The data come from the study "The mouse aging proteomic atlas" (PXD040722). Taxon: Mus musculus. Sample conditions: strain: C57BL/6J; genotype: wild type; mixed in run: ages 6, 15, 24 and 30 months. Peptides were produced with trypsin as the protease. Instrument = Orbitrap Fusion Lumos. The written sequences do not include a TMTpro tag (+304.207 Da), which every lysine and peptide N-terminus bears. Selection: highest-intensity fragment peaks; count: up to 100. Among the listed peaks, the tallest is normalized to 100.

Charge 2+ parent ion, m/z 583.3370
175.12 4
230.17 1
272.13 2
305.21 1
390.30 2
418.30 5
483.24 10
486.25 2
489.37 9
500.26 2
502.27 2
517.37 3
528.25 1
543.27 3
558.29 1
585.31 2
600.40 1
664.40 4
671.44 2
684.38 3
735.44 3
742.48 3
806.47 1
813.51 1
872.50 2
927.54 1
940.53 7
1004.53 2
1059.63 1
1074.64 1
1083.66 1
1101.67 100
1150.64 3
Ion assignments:
  175.12 y(1)+ +R
  502.27 y(5)+
  418.30 b(1)+ +L
  517.37 b(2)+ +V
  664.40 b(3)+ +M[Oxidation]
  735.44 b(4)+ +A
  806.47 b(5)+ +A
  272.13 y(2)-NH3+
  585.31 y(6)-CH4SO+
  684.38 y(7)-CH4SO+
  600.40 b(3)-CH4SO+
  671.44 b(4)-CH4SO+
  742.48 b(5)-CH4SO+
  813.51 b(6)-CH4SO+
  390.30 a(1)+
  489.37 a(2)+
  305.21 tag ion
ID: LVM[Oxidation]AAANR (confident)
Chemical formula: C43[13C]7H89N13[15N]2O14S; Monoisotopic mass: 1164.6610 Da; Precursor mass error: -1.3 ppm; Bond coverage: 6 of 7; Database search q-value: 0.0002; From protein: Trifunctional enzyme subunit beta, mitochondrial (Hadhb, Q99JY0); Order not fixed by the main ion series: A6-N7